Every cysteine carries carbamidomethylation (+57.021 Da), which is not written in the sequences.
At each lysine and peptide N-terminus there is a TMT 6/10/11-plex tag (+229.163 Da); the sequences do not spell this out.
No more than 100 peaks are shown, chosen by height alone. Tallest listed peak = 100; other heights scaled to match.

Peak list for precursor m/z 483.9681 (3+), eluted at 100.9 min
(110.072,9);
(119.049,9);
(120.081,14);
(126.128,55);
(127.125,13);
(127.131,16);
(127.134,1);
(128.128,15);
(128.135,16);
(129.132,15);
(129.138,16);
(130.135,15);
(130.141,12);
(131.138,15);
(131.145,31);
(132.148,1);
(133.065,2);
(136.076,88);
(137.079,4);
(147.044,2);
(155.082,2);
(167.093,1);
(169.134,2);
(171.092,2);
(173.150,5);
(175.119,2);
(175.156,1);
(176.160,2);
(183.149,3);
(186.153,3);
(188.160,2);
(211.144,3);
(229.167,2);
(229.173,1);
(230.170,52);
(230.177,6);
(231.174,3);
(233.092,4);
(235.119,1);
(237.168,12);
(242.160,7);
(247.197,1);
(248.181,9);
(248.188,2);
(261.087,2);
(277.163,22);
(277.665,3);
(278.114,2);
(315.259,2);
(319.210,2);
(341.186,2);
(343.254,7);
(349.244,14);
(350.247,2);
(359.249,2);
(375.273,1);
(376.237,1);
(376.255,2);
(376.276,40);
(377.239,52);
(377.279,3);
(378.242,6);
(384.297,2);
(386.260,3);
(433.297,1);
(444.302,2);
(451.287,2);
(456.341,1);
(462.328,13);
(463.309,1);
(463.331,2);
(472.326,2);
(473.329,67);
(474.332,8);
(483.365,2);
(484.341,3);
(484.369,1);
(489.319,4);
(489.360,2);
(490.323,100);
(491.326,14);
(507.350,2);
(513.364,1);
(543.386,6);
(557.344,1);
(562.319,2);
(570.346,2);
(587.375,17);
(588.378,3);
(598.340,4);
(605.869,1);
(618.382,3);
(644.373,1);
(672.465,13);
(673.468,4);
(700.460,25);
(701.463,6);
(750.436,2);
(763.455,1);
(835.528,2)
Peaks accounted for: 376.276 [y1 +K] | 473.329 [y2 +P] | 237.168 [y2^2] | 750.436 [y4 +YN] | 377.239 [b1 +F] | 490.323 [b2 +L] | 587.375 [b3 +P] | 700.460 [b4 +I] | 359.249 [y1-NH3] | 570.346 [y3-NH3] | 349.244 [a1] | 462.328 [a2] | 672.465 [a4] | 183.149 [int LP-CO] | 211.144 [int LP] | 278.114 [int YN] | 120.081 [immonium F] | 136.076 [immonium Y] | 230.170 [intact tag] | 126.128 [reporter] | 127.125 [reporter] | 127.131 [reporter] | 127.134 [reporter] | 128.128 [reporter] | 128.135 [reporter] | 129.132 [reporter] | 129.138 [reporter] | 130.135 [reporter] | 130.141 [reporter] | 131.138 [reporter] | 131.145 [reporter] | 132.148 [reporter+i] | 137.079 [immonium Y+i] | 231.174 [intact tag+i] | 350.247 [a1+i] | 377.279 [y1+i] | 378.242 [b1+i] | 463.331 [a2+i] | 474.332 [y2+i] | 491.326 [b2+i] | 588.378 [b3+i] | 673.468 [a4+i] | 701.463 [b4+i]
Hits:
  FLPIYNPK	confident, 99%
PTMs: only the fixed ones
Calculated mass: 1448.8797 Da
Intensity explained: 82%
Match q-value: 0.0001
Order taken from the database: Y5-N6

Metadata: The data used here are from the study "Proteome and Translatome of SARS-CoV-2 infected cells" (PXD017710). The sample comes from Homo sapiens. Sample details: run type: fraction series; material: cells; fraction: 8. Protease used: trypsin. Run on Q Exactive HF, fragmented with HCD.